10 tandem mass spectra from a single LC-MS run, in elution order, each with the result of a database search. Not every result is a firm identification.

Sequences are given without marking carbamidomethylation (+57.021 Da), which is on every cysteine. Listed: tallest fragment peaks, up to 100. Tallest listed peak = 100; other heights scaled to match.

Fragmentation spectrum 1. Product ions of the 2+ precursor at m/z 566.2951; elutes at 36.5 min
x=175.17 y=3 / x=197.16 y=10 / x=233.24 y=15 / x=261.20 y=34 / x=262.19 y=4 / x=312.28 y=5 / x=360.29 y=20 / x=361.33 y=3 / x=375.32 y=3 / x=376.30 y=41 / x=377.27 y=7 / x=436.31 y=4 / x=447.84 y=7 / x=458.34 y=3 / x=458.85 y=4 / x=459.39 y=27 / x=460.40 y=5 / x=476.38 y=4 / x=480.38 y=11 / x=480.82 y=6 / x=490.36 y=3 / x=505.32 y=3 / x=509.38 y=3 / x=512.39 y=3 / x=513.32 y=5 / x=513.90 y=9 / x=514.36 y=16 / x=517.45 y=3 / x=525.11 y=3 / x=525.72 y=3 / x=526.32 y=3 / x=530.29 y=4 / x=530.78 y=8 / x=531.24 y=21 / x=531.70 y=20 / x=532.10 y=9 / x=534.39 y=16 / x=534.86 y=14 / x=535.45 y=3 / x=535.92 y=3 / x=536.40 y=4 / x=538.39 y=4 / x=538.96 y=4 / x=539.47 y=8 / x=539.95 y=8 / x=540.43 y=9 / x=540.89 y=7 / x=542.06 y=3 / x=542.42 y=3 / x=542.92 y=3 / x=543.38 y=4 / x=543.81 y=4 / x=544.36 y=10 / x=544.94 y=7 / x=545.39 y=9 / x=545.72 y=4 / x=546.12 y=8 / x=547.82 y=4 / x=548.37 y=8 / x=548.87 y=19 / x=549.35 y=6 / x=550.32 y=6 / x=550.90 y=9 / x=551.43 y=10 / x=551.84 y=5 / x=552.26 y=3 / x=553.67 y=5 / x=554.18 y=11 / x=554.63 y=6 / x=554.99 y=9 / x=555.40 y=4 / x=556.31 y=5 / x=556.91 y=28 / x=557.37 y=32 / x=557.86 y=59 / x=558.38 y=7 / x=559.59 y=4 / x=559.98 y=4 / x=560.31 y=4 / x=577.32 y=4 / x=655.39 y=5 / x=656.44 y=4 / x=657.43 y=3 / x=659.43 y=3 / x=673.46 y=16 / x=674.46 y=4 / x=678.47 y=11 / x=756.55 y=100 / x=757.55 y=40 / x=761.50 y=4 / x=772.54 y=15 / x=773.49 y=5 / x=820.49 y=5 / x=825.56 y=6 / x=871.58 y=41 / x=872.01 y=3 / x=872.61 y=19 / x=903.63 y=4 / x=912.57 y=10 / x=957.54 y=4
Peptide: M(ox)LDPSIVGQR
P(correct): 85%
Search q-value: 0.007
What each peak is:
| m/z | ion |
|---|---|
| 175.17 | y1 |
| 233.24 | a2 |
| 261.20 | b2 |
| 360.29 | y3 |
| 361.33 | y3 iso1 |
| 376.30 | b3 |
| 377.27 | b3 iso1 |
| 459.39 | y4 |
| 460.40 | y4 iso1 |
| 542.42 | b5-H2O |
| 557.37 | precursor-H2O(2+) |
| 560.31 | b5 |
| 655.39 | b6-H2O |
| 659.43 | y6 |
| 673.46 | b6 |
| 674.46 | b6 iso1 |
| 756.55 | y7 |
| 757.55 | y7 iso1 |
| 772.54 | b7 |
| 773.49 | b7 iso1 |
| 871.58 | y8 |
| 957.54 | b9 |

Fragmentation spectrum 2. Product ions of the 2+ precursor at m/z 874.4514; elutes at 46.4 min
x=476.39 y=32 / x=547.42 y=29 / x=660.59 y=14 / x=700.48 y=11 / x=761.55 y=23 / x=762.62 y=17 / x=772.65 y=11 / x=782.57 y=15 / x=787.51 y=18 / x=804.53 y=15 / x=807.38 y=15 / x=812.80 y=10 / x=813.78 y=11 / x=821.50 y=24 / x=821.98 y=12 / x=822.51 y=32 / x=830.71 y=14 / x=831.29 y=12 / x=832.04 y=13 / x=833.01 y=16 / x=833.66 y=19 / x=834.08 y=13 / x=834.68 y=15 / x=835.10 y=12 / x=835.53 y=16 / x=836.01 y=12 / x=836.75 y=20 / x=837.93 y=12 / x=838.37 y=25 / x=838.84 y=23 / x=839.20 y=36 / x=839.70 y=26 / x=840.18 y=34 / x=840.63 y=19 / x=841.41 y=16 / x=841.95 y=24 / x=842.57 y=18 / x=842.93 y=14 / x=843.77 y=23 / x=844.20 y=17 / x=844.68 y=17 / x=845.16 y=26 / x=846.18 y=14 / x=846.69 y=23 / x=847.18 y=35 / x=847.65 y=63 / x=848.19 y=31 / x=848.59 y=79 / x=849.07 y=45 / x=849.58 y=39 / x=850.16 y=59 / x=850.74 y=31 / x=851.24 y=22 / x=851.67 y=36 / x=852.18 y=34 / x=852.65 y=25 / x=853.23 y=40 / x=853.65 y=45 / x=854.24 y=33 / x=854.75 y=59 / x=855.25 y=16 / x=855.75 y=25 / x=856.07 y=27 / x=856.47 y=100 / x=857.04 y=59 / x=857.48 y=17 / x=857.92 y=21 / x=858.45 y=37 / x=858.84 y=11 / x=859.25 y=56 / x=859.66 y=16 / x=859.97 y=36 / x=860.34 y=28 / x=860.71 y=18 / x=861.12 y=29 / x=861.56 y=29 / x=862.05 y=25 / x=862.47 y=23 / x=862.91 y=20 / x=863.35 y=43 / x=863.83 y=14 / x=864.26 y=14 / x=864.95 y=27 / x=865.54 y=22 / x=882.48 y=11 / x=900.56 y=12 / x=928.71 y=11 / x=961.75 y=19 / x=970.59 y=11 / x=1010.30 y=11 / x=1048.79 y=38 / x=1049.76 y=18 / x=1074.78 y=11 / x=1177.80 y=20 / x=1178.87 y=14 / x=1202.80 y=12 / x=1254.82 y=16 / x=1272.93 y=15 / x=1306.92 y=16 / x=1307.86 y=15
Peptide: no confident match

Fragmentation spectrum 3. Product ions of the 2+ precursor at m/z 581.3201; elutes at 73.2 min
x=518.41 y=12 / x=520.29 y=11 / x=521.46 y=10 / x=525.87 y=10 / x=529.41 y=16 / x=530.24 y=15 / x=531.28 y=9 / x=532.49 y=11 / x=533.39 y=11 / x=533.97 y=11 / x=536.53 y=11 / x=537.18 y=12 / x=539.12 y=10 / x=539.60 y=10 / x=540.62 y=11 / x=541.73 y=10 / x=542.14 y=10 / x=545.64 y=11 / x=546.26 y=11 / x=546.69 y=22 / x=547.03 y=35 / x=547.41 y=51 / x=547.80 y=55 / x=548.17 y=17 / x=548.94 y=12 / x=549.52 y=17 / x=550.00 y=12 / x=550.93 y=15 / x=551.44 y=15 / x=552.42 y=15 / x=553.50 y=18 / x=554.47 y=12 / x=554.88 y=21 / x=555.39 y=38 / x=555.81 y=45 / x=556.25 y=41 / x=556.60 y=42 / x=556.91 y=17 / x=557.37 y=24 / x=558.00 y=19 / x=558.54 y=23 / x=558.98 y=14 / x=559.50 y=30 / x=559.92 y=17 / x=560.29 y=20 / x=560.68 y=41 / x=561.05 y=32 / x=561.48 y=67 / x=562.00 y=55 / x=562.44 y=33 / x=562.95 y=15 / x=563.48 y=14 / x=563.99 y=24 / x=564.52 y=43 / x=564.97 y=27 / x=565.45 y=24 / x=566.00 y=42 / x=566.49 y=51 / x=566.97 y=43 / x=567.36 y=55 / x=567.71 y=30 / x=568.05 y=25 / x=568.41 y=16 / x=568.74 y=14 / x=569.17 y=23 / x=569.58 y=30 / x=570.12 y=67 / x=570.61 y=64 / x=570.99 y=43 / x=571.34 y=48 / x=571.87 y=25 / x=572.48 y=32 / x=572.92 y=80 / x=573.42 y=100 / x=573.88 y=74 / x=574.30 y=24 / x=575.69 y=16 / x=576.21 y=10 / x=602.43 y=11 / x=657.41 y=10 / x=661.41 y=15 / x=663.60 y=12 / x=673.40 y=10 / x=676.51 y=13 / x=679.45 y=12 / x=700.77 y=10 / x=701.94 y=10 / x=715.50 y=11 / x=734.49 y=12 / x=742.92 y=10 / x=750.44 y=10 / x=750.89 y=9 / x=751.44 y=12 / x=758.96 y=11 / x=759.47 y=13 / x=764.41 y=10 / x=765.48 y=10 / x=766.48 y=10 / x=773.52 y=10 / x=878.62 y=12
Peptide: not identified

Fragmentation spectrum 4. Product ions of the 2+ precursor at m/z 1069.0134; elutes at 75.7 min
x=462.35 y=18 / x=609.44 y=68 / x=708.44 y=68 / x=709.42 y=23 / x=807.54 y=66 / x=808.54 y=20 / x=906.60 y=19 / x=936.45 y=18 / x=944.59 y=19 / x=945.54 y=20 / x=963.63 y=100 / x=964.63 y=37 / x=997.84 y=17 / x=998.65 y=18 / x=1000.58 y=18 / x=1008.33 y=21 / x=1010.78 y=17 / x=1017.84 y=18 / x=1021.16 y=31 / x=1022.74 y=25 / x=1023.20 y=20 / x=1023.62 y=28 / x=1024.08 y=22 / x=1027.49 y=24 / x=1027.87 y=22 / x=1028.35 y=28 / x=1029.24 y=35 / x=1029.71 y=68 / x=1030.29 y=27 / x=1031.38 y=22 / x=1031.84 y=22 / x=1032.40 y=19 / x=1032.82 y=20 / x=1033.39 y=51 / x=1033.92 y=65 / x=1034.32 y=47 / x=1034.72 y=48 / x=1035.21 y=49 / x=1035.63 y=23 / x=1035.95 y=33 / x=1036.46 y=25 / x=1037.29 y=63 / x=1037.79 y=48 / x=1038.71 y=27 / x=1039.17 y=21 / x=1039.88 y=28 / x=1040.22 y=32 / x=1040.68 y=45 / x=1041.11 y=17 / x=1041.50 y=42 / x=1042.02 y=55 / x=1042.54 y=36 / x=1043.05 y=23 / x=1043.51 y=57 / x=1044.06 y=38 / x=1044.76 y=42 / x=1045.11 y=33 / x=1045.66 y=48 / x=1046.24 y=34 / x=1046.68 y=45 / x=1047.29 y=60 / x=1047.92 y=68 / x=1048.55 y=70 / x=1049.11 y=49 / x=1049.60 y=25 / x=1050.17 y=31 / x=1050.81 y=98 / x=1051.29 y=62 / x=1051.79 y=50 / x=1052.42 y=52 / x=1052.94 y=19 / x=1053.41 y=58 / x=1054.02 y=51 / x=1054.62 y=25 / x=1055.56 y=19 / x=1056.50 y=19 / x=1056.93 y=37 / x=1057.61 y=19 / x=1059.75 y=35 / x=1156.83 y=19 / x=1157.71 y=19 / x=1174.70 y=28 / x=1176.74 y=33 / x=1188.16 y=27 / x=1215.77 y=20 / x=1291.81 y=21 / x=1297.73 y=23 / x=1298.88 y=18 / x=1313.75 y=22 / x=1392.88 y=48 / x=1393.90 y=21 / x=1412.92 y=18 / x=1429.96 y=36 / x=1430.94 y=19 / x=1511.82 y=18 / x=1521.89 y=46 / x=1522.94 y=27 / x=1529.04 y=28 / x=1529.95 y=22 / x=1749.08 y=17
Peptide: GM(ox)ALNLETDNVGVVVFGDDR
P(correct): 99%
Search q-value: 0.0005
What each peak is:
| m/z | ion |
|---|---|
| 462.35 | y4 |
| 609.44 | y5 |
| 708.44 | y6 |
| 709.42 | y6 iso1 |
| 807.54 | y7 |
| 808.54 | y7 iso1 |
| 906.60 | y8 |
| 944.59 | b9-NH3 |
| 963.63 | y9 |
| 964.63 | y9 iso1 |
| 1040.68 | y19(2+) |
| 1157.71 | b11-NH3 |
| 1174.70 | b11 |
| 1176.74 | y11 |
| 1291.81 | y12 |
| 1313.75 | b13-NH3 |
| 1392.88 | y13 |
| 1393.90 | y13 iso1 |
| 1429.96 | b14 |
| 1430.94 | b14 iso1 |
| 1511.82 | b15-NH3 |
| 1521.89 | y14 |
| 1522.94 | y14 iso1 |
| 1749.08 | y16 |

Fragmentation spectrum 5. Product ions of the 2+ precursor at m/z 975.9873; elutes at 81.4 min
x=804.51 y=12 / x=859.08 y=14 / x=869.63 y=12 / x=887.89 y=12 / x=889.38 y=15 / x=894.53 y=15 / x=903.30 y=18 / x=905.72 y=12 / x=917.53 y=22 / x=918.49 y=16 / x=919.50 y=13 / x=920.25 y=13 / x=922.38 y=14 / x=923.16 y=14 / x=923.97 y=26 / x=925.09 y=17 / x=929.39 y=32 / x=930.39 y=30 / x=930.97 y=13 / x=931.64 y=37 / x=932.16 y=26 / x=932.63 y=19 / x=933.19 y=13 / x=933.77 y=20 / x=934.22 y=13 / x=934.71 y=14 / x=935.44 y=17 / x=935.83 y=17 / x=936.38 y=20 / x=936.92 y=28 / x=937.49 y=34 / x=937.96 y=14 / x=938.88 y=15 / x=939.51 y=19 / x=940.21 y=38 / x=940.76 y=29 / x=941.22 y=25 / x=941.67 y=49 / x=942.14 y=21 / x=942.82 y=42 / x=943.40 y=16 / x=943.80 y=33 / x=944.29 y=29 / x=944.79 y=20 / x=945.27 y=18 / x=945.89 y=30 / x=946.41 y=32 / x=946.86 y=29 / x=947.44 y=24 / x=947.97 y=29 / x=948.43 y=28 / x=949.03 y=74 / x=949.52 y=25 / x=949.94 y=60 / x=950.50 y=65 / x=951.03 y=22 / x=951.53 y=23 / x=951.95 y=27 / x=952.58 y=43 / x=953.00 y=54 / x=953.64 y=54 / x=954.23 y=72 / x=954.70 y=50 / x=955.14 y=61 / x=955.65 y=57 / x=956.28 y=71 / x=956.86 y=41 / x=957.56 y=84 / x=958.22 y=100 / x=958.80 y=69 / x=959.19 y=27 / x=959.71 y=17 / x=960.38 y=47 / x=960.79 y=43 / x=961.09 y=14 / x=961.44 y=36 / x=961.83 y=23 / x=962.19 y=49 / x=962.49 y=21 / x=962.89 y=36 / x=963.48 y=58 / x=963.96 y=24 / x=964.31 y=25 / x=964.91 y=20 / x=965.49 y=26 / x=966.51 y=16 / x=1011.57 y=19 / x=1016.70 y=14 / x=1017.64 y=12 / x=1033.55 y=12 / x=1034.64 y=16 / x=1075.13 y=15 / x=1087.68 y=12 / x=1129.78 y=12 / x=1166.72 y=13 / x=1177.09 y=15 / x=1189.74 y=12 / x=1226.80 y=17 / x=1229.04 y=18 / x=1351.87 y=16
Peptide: unknown

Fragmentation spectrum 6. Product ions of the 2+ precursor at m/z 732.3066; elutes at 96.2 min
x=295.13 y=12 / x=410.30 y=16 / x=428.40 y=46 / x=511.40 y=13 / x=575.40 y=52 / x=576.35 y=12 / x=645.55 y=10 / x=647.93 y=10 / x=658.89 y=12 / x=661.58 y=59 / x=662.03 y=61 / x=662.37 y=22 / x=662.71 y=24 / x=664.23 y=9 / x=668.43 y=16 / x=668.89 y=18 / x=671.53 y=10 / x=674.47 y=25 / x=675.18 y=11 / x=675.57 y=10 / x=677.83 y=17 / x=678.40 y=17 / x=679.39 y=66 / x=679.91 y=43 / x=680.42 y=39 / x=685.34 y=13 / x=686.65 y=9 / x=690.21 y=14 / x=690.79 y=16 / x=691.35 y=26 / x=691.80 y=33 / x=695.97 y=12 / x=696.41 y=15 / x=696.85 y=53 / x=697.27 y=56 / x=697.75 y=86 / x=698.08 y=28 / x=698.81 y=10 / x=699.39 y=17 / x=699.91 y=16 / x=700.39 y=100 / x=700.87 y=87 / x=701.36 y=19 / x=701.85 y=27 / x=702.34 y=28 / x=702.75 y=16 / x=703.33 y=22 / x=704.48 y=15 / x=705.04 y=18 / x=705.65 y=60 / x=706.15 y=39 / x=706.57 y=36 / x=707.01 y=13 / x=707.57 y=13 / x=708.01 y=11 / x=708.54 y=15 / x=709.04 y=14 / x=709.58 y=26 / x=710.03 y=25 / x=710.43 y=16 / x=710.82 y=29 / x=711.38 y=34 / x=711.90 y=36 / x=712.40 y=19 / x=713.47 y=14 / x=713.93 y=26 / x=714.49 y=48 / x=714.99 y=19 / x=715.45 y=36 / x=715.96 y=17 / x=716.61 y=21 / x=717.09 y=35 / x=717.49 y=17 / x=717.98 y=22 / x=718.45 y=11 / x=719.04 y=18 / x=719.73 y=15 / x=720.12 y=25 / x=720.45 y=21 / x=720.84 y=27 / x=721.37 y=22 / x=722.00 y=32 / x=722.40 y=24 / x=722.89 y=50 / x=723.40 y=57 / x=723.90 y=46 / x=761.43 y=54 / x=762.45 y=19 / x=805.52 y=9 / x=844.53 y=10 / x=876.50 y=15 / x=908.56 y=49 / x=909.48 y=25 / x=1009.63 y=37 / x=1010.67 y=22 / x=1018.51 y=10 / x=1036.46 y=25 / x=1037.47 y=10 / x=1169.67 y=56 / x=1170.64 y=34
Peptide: M(ox)M(ox)CTYSVMPSPK
P(correct): 55%
Next best: M(ox)MCTYSVM(ox)PSPK (confidence 35%)
What each peak is for the leading candidate:
| m/z | ion |
|---|---|
| 295.13 | b2 |
| 410.30 | y4-H2O |
| 428.40 | y4 |
| 691.35 | a5 |
| 723.40 | precursor-H2O(2+) |
| 908.56 | y8 |
| 909.48 | y8 iso1 |
| 1009.63 | y9 |
| 1010.67 | y9 iso1 |
| 1018.51 | b8-H2O |
| 1036.46 | b8 |
| 1037.47 | b8 iso1 |
| 1169.67 | y10 |
| 1170.64 | y10 iso1 |

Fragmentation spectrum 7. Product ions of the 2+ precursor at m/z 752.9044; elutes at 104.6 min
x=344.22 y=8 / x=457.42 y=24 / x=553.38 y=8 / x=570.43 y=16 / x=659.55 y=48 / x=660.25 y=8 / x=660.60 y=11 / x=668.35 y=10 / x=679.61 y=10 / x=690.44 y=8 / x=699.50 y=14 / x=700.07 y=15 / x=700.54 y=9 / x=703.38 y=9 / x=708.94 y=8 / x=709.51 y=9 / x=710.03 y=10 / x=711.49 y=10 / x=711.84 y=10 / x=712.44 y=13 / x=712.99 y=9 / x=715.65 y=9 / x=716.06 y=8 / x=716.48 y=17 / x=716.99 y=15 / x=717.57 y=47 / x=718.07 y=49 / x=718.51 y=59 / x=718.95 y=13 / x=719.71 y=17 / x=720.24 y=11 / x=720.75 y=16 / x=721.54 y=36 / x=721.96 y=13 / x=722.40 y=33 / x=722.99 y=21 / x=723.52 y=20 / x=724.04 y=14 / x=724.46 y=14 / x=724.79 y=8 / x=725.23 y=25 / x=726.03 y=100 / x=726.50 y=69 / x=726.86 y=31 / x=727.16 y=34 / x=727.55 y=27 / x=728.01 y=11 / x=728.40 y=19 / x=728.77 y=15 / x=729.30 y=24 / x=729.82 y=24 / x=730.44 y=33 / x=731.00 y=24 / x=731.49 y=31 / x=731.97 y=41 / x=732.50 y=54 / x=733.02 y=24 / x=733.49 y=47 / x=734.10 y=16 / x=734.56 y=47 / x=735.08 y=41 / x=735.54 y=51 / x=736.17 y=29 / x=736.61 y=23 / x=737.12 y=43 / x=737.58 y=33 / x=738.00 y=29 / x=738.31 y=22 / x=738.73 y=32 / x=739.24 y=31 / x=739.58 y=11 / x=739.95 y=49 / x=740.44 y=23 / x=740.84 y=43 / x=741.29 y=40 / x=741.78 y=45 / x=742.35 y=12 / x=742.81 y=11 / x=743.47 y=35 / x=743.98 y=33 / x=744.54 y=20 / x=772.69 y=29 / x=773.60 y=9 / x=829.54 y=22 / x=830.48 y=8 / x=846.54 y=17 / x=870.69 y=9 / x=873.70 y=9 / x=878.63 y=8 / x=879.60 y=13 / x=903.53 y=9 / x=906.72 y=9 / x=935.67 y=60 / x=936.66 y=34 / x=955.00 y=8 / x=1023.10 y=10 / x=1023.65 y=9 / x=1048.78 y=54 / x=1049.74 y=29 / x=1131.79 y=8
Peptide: NDNIIYIGDLVQK
P(correct): 90%
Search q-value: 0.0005
What each peak is:
| m/z | ion |
|---|---|
| 344.22 | b3 |
| 457.42 | b4 |
| 553.38 | b5-NH3 |
| 570.43 | b5 |
| 659.55 | y6 |
| 716.48 | b6-NH3 |
| 743.98 | precursor-H2O(2+) |
| 772.69 | y7 |
| 773.60 | y7 iso1 |
| 829.54 | b7-NH3 |
| 830.48 | b7-NH3 iso1 |
| 846.54 | b7 |
| 903.53 | b8 |
| 935.67 | y8 |
| 936.66 | y8 iso1 |
| 1048.78 | y9 |
| 1049.74 | y9 iso1 |
| 1131.79 | b10 |

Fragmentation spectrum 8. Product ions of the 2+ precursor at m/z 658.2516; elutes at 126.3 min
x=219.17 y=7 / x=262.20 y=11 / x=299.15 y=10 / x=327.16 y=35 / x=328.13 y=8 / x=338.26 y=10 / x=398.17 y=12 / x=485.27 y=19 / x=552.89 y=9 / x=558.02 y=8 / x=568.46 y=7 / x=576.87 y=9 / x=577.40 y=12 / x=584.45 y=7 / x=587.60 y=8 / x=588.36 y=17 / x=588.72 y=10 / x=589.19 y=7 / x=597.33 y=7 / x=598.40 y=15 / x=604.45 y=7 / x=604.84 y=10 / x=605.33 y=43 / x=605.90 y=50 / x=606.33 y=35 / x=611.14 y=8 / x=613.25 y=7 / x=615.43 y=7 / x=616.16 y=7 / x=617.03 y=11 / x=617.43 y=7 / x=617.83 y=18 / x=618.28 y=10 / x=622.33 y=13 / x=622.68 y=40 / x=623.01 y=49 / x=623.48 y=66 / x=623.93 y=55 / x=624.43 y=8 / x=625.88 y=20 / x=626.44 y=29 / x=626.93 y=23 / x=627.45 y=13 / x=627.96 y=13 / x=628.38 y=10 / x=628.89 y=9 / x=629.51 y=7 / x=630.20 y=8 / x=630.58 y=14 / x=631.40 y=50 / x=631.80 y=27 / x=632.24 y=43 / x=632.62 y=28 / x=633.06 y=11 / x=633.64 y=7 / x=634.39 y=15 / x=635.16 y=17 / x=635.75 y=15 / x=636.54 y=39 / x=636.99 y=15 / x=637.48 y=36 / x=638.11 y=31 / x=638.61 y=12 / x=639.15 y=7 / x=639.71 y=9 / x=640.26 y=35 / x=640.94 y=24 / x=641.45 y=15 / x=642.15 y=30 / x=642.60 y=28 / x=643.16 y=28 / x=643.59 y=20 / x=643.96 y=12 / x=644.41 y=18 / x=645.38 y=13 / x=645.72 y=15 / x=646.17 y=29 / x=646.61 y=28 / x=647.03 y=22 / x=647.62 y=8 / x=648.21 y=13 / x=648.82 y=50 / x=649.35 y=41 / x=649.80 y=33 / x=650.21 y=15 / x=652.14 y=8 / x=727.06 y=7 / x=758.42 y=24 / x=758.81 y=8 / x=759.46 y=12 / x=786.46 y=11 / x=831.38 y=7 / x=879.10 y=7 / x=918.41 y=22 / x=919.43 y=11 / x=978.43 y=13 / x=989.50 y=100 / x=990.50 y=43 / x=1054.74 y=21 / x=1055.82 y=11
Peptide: YM(ox)SCCLM(ox)YR
P(correct): 50%
What each peak is:
| m/z | ion |
|---|---|
| 338.26 | y2 |
| 398.17 | b3 |
| 485.27 | y3 |
| 558.02 | b4 |
| 576.87 | y8(2+) |
| 598.40 | y4 |
| 649.35 | precursor-H2O(2+) |
| 758.42 | y5 |
| 831.38 | b6 |
| 918.41 | y6 |
| 919.43 | y6 iso1 |
| 978.43 | b7 |

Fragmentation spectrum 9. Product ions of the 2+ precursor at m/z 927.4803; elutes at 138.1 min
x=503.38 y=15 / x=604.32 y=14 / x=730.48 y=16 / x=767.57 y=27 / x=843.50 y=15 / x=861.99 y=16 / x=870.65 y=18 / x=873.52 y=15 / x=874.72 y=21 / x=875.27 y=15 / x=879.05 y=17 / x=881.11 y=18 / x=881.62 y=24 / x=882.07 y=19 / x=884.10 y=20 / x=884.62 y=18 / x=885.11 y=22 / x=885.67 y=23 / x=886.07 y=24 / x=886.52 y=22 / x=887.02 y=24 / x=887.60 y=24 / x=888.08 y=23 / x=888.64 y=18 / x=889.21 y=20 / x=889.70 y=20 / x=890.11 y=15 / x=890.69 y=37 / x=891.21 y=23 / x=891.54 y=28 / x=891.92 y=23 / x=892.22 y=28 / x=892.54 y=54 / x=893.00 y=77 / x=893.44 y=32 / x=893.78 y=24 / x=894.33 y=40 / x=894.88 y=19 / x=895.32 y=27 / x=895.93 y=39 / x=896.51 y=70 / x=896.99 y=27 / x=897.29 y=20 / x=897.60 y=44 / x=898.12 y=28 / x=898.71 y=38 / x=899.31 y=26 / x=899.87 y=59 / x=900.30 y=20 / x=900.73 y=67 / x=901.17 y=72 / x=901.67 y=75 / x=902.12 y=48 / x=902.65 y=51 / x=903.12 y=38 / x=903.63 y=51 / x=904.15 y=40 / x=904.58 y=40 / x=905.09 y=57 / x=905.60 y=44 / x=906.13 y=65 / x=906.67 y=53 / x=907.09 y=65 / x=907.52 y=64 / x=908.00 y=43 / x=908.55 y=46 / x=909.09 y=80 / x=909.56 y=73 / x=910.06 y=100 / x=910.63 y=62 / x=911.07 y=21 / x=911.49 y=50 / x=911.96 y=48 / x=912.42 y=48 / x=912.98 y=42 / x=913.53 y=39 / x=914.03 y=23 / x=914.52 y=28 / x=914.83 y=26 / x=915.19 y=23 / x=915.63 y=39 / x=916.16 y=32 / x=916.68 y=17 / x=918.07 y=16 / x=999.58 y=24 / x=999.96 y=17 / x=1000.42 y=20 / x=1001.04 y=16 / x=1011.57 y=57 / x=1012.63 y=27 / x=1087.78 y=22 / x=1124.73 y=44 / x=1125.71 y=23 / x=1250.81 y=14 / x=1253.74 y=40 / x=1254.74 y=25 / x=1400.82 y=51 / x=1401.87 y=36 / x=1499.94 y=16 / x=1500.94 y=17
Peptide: ILQVFELDEYTNELK
P(correct): 90%
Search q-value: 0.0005
What each peak is:
| m/z | ion |
|---|---|
| 503.38 | y4 |
| 604.32 | y5 |
| 730.48 | b6 |
| 767.57 | y6 |
| 843.50 | b7 |
| 896.51 | y7 |
| 1011.57 | y8 |
| 1012.63 | y8 iso1 |
| 1087.78 | b9 |
| 1124.73 | y9 |
| 1125.71 | y9 iso1 |
| 1250.81 | b10 |
| 1253.74 | y10 |
| 1254.74 | y10 iso1 |
| 1400.82 | y11 |
| 1401.87 | y11 iso1 |
| 1499.94 | y12 |
| 1500.94 | y12 iso1 |

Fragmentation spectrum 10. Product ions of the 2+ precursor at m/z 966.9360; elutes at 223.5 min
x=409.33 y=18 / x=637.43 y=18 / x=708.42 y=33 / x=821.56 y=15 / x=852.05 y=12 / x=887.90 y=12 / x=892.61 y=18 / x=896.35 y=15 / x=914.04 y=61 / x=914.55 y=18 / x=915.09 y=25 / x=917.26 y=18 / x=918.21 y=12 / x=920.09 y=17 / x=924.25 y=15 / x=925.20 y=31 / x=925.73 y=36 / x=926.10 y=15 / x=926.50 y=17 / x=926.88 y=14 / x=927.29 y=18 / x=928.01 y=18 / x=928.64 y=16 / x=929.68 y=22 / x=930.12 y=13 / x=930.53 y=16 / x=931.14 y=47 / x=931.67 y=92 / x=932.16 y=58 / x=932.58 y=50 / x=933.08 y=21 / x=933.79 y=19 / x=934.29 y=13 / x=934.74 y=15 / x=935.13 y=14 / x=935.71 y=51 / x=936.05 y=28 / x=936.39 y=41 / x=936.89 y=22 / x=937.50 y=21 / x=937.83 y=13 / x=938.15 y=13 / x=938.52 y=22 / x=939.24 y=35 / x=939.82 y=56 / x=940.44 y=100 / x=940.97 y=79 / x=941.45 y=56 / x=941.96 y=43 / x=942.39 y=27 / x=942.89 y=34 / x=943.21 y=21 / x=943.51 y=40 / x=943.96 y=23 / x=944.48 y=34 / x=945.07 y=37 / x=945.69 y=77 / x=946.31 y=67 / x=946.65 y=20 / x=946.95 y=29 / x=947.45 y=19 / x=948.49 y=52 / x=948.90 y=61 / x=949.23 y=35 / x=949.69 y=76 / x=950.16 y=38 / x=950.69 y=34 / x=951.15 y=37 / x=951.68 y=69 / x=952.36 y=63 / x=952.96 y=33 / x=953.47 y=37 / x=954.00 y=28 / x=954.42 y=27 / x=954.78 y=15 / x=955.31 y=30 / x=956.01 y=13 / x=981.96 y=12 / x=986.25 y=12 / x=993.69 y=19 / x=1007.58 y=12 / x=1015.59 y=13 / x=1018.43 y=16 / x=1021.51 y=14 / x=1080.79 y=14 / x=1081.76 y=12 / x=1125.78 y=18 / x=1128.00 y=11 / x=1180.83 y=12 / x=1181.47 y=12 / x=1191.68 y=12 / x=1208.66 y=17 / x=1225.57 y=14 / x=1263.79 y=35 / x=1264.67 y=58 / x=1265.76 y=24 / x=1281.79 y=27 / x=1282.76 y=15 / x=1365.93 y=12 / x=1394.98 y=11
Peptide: ACCM(ox)ISNSTAIAEVFSR
P(correct): 90%
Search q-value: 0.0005
What each peak is:
| m/z | ion |
|---|---|
| 409.33 | y3 |
| 637.43 | y5 |
| 708.42 | y6 |
| 821.56 | y7 |
| 892.61 | y8 |
| 931.67 | y16(2+) |
| 940.44 | b8 |
| 993.69 | y9 |
| 1225.57 | b11 |
| 1281.79 | y12 |
| 1282.76 | y12 iso1 |

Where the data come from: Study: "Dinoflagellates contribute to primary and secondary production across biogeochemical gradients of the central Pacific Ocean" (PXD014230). Conditions of this sample: organism: marine plankton community; material: particulate biomass on filter; setting: 300 m depth; station: 5. Digestion enzyme: trypsin. Data acquired on Orbitrap Fusion. Expect fragment mass errors of up to 0.5 m/z.